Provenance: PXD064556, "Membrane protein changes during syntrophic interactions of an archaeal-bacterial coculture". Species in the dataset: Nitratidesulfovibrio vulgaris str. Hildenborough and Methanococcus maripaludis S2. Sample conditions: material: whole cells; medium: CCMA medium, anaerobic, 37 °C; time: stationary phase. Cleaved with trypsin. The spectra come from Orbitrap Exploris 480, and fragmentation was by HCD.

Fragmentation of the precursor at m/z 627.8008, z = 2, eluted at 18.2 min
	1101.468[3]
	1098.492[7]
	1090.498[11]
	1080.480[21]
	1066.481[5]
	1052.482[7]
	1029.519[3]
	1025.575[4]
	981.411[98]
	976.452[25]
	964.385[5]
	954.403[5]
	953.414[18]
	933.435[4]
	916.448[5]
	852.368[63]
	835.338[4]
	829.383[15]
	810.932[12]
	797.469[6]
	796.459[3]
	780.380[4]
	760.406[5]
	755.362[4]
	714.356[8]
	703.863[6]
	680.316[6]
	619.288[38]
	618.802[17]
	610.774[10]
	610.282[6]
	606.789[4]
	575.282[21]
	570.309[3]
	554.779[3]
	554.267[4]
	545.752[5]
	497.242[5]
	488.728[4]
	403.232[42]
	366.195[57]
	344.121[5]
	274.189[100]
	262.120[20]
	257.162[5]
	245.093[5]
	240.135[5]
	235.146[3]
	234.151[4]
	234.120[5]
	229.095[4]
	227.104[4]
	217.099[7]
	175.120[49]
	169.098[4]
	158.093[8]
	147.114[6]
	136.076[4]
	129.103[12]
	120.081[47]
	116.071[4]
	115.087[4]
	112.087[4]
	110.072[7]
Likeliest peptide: FNFDRGDEVR
Assignment confidence: high, 99%
Chemical formula: C54H79N17O18 | Calculated monoisotopic mass: 1253.5789 Da | Error: +6.5 ppm | Intensity explained: 78% | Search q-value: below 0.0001 | Protein's organism: Nitratidesulfovibrio vulgaris | Neutral mass: 1253.587 Da
Ions assigned: y2 at 274.189, b8 at 981.411, b7 at 852.368, y6(2+) at 366.195, y1 at 175.120, immonium F at 120.081, y3 at 403.232, prec-17(2+) at 619.288, y8-17 at 976.452, b9 at 1080.480, y5 at 575.282, b2 at 262.120, a8 at 953.414, y7-17 at 829.383, y9-17 at 1090.498, y6-17 at 714.356, y1-17 at 158.093, a9 at 1052.482, b5 at 680.316, y8(2+) at 497.242, b8-17 at 964.385, b2-17 at 245.093, y9-17(2+) at 545.752, y2-17 at 257.162, b7-17 at 835.338, y8-17(2+) at 488.728, y9(2+) at 554.267, immonium R-17 at 112.087